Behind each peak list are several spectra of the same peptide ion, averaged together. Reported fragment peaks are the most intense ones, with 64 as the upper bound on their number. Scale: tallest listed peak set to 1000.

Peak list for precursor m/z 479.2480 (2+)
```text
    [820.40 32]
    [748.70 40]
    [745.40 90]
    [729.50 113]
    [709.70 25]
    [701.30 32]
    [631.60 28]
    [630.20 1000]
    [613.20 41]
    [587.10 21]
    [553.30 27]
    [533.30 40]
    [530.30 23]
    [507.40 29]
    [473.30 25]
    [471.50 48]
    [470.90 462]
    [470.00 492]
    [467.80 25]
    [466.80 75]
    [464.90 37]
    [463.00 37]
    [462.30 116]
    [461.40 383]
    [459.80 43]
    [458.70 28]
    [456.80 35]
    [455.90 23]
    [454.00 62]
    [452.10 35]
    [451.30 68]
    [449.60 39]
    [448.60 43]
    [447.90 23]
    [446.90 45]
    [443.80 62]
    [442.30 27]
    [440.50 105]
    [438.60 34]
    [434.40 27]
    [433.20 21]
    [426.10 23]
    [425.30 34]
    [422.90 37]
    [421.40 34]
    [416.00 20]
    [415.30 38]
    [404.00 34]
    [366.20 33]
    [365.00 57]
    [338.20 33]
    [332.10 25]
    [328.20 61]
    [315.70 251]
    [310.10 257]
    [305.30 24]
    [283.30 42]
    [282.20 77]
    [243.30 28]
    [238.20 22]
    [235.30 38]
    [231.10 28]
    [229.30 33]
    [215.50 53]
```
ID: EVVPEQEK
Estimated confidence: probable
Also possible: none found
Calculated monoisotopic mass: 956.4815 Da | Intensity explained: 43% | Bond coverage: 3 of 7 | Protein match: Putative general negative regulator of transcription C16C9.04c (SPAC16C9.04c, Q09818) | Taxon: Schizosaccharomyces pombe
Labelled peaks:
310.10: b3-H2O
315.70: y5++
328.20: b3
425.30: b4
470.00: prec-H2O++
533.30: y4
630.20: y5
729.50: y6

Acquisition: Organism of origin: Schizosaccharomyces pombe. For these spectra the fragmentation method was CID. Fragment tolerance: 0.5 m/z.